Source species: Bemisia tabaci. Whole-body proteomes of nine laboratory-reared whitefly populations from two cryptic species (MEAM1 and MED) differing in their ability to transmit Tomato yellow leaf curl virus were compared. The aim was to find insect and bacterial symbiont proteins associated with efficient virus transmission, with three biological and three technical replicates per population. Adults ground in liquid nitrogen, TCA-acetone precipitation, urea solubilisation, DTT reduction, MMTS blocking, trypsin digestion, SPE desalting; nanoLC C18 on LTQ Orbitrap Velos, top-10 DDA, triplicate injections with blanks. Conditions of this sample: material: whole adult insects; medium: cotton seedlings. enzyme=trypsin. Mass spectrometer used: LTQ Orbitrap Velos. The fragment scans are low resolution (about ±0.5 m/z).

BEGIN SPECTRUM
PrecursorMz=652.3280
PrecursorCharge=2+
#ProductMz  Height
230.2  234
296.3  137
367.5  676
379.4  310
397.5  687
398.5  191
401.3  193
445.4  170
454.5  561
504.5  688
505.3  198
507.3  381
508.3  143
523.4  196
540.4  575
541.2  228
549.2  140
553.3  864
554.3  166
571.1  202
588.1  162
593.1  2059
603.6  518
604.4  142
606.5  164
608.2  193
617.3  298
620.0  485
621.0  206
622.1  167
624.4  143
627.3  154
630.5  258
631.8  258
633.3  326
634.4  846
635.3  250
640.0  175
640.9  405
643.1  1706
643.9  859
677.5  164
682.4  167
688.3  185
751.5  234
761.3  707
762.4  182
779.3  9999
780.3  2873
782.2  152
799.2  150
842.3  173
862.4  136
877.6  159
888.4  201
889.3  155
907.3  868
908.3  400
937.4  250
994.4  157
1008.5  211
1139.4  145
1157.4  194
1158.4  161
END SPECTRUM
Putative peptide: (pyro)-QLATKPEGEGYK
Match probability: 99%
Modifications: cyclisation to pyroglutamate on the N-terminus
Molecular formula: C58H90N14O20
Theoretical neutral mass: 1302.6456 Da
Error: -3.2 ppm
Intensity explained: 55%
Cleavages seen: 6 of 11
Organism: Bemisia tabaci
Matched peaks: 507.3: b5-H2O, 540.4: y10^2+, 553.3: y5, 554.3: y5 isotope, 643.1: prec-H2O^2+, 751.5: b7, 761.3: y7-H2O, 779.3: y7, 780.3: y7 isotope, 907.3: y8, 908.3: y8 isotope, 937.4: b9, 1008.5: y9